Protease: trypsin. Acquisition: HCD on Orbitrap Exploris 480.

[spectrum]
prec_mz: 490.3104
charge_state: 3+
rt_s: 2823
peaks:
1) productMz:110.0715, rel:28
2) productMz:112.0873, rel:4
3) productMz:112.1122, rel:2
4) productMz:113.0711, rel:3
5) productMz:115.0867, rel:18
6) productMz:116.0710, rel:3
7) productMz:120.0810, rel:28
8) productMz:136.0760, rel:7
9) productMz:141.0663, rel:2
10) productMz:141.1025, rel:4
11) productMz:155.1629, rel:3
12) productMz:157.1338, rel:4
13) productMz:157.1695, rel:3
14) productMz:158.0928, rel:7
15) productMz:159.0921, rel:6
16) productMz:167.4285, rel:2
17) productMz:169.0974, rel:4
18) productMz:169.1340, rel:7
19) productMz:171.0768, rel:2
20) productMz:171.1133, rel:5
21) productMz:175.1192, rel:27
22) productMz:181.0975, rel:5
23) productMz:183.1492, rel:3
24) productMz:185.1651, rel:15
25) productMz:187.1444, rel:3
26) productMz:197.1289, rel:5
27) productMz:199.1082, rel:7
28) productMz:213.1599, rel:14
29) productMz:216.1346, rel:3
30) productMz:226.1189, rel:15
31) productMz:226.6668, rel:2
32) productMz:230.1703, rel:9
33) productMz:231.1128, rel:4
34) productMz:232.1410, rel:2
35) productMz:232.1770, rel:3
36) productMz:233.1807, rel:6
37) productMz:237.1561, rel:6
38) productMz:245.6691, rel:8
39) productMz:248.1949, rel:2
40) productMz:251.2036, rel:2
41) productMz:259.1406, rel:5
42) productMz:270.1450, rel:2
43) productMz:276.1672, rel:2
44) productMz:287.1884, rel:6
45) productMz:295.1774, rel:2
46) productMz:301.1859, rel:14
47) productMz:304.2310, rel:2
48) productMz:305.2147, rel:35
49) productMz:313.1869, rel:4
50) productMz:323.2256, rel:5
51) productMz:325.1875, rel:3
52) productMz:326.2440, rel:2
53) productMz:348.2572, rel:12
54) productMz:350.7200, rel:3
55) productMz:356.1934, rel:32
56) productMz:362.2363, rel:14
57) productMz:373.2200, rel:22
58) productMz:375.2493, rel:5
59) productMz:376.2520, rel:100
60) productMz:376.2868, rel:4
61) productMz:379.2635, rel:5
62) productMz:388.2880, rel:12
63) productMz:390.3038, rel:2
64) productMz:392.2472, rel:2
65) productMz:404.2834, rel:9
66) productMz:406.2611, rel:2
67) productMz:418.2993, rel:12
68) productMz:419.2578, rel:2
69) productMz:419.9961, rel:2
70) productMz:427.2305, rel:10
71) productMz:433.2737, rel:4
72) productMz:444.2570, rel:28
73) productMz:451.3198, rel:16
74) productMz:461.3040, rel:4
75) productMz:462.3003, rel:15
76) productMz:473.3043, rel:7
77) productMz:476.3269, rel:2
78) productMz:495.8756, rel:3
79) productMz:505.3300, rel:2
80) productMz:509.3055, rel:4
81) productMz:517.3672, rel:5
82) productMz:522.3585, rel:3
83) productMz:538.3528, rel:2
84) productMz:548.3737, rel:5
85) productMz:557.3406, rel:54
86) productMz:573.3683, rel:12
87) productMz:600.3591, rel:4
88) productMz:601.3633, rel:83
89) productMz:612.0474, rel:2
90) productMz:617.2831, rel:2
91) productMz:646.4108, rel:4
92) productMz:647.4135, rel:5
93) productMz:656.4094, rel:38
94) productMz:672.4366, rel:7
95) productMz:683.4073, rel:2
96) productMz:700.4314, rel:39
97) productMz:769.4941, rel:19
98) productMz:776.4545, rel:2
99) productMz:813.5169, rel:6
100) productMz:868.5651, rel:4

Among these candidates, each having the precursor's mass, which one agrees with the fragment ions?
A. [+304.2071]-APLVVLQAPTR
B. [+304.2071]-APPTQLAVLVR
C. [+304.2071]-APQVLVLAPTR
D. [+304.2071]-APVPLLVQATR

Which one? C, [+304.2071]-APQVLVLAPTR.

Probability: 0.99
Fragment matches:
175.1192	y1
276.1672	y2
373.2200	y3
444.2570	y4
557.3406	y5
656.4094	y6
769.4941	y7
868.5651	y8
376.2520	b1
473.3043	b2
601.3633	b3
700.4314	b4
813.5169	b5
158.0928	y1-NH3
259.1406	y2-NH3
356.1934	y3-NH3
427.2305	y4-NH3
683.4073	b4-NH3
348.2572	a1
573.3683	a3
672.4366	a4
141.1025	AP-CO internal
169.0974	AP internal
171.1133	PT-CO internal
181.0975	PT-H2O internal
185.1651	VL-CO internal
199.1082	PT internal
213.1599	VL internal
226.1189	PQ internal
270.1450	APT internal
325.1875	PQV internal
326.2440	LVL internal
112.0873	imm. R-NH3
305.2147	cleaved tag